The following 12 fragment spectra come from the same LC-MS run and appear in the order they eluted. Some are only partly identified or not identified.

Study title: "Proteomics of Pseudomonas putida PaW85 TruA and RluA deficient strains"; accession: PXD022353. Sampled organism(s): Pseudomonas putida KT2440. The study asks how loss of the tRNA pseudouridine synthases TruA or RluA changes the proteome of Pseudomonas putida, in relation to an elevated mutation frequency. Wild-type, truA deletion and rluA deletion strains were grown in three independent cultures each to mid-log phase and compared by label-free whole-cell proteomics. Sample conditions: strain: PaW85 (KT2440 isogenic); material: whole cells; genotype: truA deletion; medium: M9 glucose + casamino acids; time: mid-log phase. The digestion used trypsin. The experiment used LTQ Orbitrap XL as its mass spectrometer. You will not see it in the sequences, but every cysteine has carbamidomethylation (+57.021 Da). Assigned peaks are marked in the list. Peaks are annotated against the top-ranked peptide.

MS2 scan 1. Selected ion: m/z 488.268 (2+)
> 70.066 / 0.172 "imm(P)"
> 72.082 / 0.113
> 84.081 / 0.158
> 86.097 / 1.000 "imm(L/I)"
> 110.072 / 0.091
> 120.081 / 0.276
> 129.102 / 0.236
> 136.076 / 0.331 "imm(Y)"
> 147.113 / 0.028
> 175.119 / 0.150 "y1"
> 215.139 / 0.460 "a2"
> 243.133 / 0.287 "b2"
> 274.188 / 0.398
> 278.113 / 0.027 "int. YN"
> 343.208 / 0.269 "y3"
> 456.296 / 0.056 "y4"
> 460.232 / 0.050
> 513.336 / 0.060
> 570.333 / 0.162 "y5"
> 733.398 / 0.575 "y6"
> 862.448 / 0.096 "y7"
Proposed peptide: LEYNIPAR (prob. 0.99)
Monoisotopic mass: 974.5185 Da
Taxon: Pseudomonas putida
Neutral mass: 974.521 Da

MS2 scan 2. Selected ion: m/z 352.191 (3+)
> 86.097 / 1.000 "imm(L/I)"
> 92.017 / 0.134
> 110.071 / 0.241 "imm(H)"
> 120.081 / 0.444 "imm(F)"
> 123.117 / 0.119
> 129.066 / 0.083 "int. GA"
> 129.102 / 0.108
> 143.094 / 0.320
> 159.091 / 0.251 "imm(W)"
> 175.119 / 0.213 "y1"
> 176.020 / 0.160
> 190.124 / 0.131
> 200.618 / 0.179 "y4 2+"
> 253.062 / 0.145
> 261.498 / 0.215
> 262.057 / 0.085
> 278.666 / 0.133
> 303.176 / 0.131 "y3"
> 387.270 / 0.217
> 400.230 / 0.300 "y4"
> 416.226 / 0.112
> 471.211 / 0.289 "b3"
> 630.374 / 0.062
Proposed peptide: FWHIAPGAR (prob. 0.95)
Monoisotopic mass: 1053.5508 Da
Taxon: Pseudomonas putida
Neutral mass: 1053.551 Da

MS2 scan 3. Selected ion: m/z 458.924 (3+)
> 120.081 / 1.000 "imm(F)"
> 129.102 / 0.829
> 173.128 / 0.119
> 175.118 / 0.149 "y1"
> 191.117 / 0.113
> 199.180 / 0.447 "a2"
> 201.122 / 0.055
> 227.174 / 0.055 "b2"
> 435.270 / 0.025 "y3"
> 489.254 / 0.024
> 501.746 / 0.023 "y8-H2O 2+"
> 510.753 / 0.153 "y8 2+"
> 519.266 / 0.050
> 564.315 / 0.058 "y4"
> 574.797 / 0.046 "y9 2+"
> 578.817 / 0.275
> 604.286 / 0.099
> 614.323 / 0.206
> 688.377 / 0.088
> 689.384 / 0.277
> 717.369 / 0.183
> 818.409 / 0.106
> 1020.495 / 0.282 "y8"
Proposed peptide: ILKPETEEFIR (prob. 0.75) / LLKPETEEFIR (prob. 0.25)
Mass alone cannot separate the I and L versions.
Neutral mass: 1373.750 Da

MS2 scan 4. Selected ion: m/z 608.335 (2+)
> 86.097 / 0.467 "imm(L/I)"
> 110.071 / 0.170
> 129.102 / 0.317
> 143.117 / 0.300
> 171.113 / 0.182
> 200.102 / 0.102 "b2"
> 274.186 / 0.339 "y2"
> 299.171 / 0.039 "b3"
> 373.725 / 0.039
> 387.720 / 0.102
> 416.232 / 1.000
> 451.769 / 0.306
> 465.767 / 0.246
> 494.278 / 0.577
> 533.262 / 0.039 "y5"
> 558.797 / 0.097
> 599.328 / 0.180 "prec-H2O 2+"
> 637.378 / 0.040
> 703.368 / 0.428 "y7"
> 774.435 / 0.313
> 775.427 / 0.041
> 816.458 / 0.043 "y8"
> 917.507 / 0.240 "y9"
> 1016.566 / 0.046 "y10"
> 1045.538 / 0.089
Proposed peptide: QAVTLGLGSDVR (prob. 0.90)
Monoisotopic mass: 1214.6619 Da
Taxon: Pseudomonas putida
Neutral mass: 1214.655 Da

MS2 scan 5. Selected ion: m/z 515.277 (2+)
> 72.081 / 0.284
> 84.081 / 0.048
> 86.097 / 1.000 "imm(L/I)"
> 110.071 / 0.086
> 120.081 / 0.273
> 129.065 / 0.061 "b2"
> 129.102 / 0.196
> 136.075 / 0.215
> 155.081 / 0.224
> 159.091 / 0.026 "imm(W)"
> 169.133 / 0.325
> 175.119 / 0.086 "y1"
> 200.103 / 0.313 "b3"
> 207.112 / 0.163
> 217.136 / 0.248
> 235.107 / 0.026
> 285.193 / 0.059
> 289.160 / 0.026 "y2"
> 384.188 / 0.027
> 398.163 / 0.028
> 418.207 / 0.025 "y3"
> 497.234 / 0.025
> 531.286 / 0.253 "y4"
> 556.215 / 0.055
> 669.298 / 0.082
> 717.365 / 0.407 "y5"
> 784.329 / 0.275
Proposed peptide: AGALWLENR (prob. 0.99)
Monoisotopic mass: 1028.5403 Da
Taxon: Pseudomonas putida
Neutral mass: 1028.539 Da

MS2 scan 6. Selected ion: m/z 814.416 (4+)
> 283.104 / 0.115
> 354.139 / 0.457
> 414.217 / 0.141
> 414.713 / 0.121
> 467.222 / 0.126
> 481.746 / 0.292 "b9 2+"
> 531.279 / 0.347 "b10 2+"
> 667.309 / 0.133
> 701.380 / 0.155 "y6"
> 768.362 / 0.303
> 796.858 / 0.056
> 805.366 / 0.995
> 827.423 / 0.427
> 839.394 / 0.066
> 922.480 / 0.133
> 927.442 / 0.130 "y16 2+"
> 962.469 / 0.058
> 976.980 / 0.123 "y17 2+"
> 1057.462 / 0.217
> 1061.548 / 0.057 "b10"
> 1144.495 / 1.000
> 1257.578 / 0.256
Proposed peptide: SLTAHHAMLVIQVTDVEKHNDDVPTIENK (prob. 0.60)
Neutral mass: 3253.635 Da

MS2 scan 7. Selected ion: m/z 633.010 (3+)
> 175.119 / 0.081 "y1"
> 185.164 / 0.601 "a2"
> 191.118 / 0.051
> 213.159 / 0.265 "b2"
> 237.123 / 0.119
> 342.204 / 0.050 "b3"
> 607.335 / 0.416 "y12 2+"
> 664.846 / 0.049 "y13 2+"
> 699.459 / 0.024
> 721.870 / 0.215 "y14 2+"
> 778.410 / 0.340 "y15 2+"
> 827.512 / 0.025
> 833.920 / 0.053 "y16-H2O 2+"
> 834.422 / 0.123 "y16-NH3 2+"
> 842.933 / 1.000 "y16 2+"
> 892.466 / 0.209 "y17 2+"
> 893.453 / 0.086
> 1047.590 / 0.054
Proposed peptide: IVELNDGGVGRDAAELLR (prob. 0.90)
Monoisotopic mass: 1896.0065 Da
Taxon: Pseudomonas putida
Neutral mass: 1896.008 Da

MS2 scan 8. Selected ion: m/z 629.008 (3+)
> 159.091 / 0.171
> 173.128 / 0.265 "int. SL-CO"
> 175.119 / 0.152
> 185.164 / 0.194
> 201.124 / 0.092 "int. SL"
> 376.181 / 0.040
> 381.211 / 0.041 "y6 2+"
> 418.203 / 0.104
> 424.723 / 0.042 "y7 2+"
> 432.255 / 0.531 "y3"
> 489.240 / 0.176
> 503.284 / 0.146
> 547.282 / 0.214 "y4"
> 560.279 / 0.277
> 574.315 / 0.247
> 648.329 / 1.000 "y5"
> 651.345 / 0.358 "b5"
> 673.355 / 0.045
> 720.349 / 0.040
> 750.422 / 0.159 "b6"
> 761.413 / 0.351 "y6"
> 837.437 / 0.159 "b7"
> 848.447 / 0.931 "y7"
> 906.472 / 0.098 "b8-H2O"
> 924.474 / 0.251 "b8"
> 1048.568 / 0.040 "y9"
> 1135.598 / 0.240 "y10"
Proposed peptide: KFDFLVSSLSITDERK (prob. 0.85) / KFDFIVSSLSITDERK (prob. 0.10)
Mass alone cannot separate the I and L versions.
Monoisotopic mass: 1883.9993 Da
Taxon: Pseudomonas putida
Neutral mass: 1884.002 Da

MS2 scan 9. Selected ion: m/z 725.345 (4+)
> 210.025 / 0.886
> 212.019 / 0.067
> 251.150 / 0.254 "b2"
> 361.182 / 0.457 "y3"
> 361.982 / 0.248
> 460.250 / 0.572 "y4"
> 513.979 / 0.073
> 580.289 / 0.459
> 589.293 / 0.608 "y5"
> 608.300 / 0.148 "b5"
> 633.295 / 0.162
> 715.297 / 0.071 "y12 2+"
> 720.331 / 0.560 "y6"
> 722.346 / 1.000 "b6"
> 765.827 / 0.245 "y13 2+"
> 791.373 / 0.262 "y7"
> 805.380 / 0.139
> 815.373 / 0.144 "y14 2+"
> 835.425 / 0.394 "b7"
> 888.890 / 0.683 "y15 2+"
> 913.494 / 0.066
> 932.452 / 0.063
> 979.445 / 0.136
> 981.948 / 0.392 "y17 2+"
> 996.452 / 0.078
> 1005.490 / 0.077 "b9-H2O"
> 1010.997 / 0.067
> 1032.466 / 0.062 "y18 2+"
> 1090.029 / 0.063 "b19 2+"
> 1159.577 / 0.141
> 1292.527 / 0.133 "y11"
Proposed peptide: LHEDINLTSVFVTHDQEEAMEVADR (prob. 0.99)
Monoisotopic mass: 2897.3502 Da
Taxon: Pseudomonas putida
Neutral mass: 2897.351 Da

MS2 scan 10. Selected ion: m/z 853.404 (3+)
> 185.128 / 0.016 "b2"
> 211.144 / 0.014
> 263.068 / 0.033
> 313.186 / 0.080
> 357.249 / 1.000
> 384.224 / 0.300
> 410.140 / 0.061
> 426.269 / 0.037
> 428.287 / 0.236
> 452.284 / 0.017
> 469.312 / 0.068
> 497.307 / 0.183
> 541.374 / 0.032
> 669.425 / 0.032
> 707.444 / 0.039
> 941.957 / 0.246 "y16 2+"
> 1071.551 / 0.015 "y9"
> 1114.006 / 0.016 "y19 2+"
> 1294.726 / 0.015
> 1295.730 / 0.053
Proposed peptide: LAFDNDPQAFCAHWAQAQAQLR (prob. 0.60)
Neutral mass: 2557.190 Da

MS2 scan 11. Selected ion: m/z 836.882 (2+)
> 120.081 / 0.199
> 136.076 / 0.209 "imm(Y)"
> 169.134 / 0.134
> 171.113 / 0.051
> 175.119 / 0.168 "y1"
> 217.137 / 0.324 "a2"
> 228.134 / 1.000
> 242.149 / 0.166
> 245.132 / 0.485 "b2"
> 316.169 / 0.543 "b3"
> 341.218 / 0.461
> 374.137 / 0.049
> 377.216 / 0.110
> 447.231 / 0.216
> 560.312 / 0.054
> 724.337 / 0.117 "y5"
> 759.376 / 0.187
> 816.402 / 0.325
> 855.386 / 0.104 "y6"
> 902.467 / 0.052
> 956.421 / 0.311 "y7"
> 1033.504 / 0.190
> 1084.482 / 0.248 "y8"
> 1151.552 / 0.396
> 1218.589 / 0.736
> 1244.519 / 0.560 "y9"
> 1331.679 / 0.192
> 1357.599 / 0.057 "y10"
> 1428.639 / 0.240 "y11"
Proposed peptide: IMALCQTMAEYWR (prob. 0.99)
Monoisotopic mass: 1671.7571 Da
Taxon: Pseudomonas putida
Neutral mass: 1671.749 Da

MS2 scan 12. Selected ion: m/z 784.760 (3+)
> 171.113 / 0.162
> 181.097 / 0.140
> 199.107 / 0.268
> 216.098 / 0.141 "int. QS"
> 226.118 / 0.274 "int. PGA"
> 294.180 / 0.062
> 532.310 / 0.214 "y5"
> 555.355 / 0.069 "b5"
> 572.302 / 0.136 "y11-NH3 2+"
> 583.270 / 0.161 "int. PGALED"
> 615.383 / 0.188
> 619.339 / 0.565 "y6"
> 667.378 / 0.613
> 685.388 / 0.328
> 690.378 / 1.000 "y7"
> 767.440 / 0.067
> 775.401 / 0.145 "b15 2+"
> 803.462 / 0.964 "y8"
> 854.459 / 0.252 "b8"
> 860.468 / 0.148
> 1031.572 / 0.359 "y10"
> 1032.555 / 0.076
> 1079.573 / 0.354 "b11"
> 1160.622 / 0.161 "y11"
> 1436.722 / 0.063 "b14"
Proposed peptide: ALKLESPDPGALEDILASGQSLK (prob. 0.90)
Monoisotopic mass: 2351.2584 Da
Taxon: Pseudomonas putida
Neutral mass: 2351.258 Da